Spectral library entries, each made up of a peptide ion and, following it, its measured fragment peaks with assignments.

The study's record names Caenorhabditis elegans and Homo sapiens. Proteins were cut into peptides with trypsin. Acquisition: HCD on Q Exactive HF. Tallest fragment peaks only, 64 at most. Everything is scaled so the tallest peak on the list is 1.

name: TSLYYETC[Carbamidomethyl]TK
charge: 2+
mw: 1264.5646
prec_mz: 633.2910
mz_array: [101.07,102.06,110.07,115.09,116.07,120.08,128.08,129.10,130.09,136.08,138.06,141.10,143.08,143.12,147.11,155.08,159.08,161.07,161.09,167.08,171.08,171.11,173.09,173.13,175.12,183.11,185.09,187.11,189.09,199.11,200.14,201.12,203.10,204.13,228.13,233.09,240.13,244.17,248.16,249.16,258.14,276.16,277.12,284.16,288.20,302.17,356.19,358.18,408.19,423.22,509.24,553.81,572.27,574.29,587.32,615.32,638.28,686.38,746.38,801.35,909.45,964.41,1009.55,1037.50]
intensity_array: [0.36,0.41,0.49,0.14,0.14,0.67,0.13,0.88,0.41,0.82,0.17,0.14,0.16,0.16,1.00,0.14,0.21,0.25,0.35,0.25,0.24,0.16,0.13,0.28,0.57,0.15,0.24,0.13,0.36,0.15,0.68,0.21,0.26,0.12,0.24,0.14,0.15,0.20,0.16,0.31,0.29,0.23,0.18,0.67,0.14,0.14,0.16,0.20,0.27,0.18,0.38,0.46,0.14,0.15,0.52,0.17,0.32,0.13,0.27,0.67,0.26,0.41,0.21,0.19]
ann: [null,"immonium E",null,null,null,null,null,"y1-H2O","y1-NH3","immonium Y",null,null,null,null,"y1",null,null,null,"a2",null,"b2-H2O",null,null,null,null,null,null,null,"b2",null,null,null,null,null,null,null,null,null,"y2",null,null,null,null,"b3-H2O",null,"b3",null,null,"y3",null,"y4",null,null,null,null,null,"y5",null,null,"y6",null,"y7",null,null]
Confidence: 99%

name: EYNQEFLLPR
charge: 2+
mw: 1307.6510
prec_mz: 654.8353
mz_array: [101.07,102.06,112.09,120.08,129.10,132.08,136.08,158.09,175.12,185.09,191.12,202.09,207.11,213.09,219.11,226.08,235.11,243.11,247.11,255.15,258.11,265.12,272.17,275.10,288.20,293.11,299.14,342.13,355.12,368.23,372.15,385.26,389.14,390.20,406.17,442.75,472.29,491.26,498.34,500.18,517.20,538.26,587.31,604.22,629.22,645.41,646.25,686.42,687.42,734.38,756.44,774.45,859.47,863.42,885.49,902.51,907.36,978.45,981.49,999.53,1016.55,1075.50,1089.59,1190.59]
intensity_array: [0.07,0.11,0.04,0.27,0.04,0.15,0.53,0.04,0.40,0.08,0.18,0.05,0.34,0.22,0.18,0.11,0.05,0.17,0.55,0.24,0.07,0.60,1.00,0.19,0.05,0.11,0.07,0.12,0.09,0.06,0.08,0.49,0.21,0.05,0.11,0.06,0.54,0.06,0.30,0.05,0.09,0.14,0.06,0.05,0.09,0.62,0.09,0.05,0.05,0.10,0.05,0.45,0.06,0.12,0.10,0.28,0.05,0.25,0.08,0.07,0.32,0.15,0.05,0.04]
ann: ["immonium Q","a1","immonium R-NH3","immonium F",null,null,"immonium Y","y1-NH3","y1",null,null,null,null,null,null,null,null,"internal-NQ",null,"y2-NH3","internal-QE","a2","y2","b2-H2O",null,"b2",null,null,null,"y3-NH3","internal-NQE","y3","b3-H2O","internal-EFL","internal-YNQ","y7-H2O(2+)",null,null,"y4",null,"b4-H2O",null,null,null,null,"y5","b5-H2O",null,null,null,"y6-H2O","y6",null,null,"y7-NH3","y7",null,null,null,"y8-NH3","y8",null,null,null]
Confidence: 99%